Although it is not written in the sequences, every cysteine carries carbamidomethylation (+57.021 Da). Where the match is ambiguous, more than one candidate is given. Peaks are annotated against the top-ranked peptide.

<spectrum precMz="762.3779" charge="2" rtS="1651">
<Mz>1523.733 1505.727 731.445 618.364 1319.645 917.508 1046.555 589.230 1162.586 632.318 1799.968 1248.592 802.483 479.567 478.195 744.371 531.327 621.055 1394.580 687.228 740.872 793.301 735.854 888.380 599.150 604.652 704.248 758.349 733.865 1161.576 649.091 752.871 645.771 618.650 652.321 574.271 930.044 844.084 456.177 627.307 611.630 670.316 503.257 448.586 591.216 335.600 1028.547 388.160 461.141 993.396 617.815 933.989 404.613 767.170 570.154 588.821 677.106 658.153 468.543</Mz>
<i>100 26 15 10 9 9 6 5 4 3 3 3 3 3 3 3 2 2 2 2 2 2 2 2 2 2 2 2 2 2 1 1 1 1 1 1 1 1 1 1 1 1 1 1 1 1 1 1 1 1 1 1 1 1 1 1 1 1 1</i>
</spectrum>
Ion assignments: 531.327 y5, 618.364 y6, 731.445 y7, 802.483 y8, 917.508 y9, 1046.555 y10, 1161.576 y11, 1319.645 y13, 733.865 y14 2+, 478.195 b5, 793.301 b8, 1028.547 y10-H2O, 589.230 b6-H2O, 704.248 b7-H2O, 888.380 b9-H2O, 1523.733 precursor
Best match: GFGTDEN[Deamidated]ALSSAVVR
Certainty: high, 99%
Alternatives: nothing close
Chemical formula: C64H102N18O25
Monoisotopic mass: 1522.7264 Da
Explained intensity: 65%
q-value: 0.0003
Measured neutral mass: 1522.741 Da
Order not shown by the fragments: G3-T4, S11-R15

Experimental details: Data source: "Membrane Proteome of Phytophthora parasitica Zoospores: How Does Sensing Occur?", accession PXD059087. The biological source of the sample is Phytophthora nicotianae. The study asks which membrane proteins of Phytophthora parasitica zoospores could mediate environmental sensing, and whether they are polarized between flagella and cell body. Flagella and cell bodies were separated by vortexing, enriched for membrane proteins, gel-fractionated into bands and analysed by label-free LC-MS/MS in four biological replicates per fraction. Experimental condition: material: zoospore flagella membrane fraction; time: zoospore stage; medium: V8 liquid medium, then 2% water agar for 7 days, zoospores released in water; extract: membrane-enriched (Mem-PER), SDS-PAGE gel band in-gel tryptic digest. The protease used was trypsin. Instrument | timsTOF Pro.